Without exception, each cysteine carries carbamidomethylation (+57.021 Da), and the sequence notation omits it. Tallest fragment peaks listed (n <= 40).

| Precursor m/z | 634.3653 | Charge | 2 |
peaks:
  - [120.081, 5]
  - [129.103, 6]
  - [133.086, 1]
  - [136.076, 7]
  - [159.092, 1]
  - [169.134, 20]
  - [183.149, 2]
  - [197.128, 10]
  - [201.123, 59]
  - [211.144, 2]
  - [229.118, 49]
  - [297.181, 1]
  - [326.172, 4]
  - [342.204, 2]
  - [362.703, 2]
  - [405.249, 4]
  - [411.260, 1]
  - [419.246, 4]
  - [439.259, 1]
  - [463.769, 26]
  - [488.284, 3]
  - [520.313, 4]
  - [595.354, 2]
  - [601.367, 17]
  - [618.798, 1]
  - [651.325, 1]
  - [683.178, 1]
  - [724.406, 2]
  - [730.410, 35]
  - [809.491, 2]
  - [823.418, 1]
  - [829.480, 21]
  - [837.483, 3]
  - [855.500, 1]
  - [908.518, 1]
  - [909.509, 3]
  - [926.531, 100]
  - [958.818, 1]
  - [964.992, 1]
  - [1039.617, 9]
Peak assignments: 488.284 -> y4, 601.367 -> y5 +I, 730.410 -> y6 +E, 829.480 -> y7 +V, 926.531 -> y8 +P, 463.769 -> y8²⁺, 1039.617 -> y9 +L, 520.313 -> y9²⁺, 229.118 -> b2 +DI, 342.204 -> b3 +L, 439.259 -> b4 +P, 908.518 -> y8-H2O, 909.509 -> y8-NH3, 201.123 -> a2, 411.260 -> a4, 169.134 -> int(PV-CO), 183.149 -> int(LP-CO), 197.128 -> int(PV), 211.144 -> int(LP), 326.172 -> int(PVE), 595.354 -> int(PVEIR)
Proposed sequence: DILPVEIRELA, confident, 99%
Mods: none | Calculated mass: 1266.7184 Da | Mass error: -1.8 ppm | Intensity explained: 89% | Bond coverage: 6 of 10 | Stretches of unproven order: D1-I2, R8-A11

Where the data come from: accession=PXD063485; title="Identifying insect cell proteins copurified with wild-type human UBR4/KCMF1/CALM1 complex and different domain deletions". Organism: Trichoplusia ni. The sample: strain: High Five cells; material: purified recombinant human UBR4/KCMF1/CALM1 complex with copurified insect proteins; extract: HisTrap affinity and size-exclusion purification. Proteolytic enzyme: Asp-N. Recorded with HCD fragmentation (instrument: Orbitrap Exploris 480).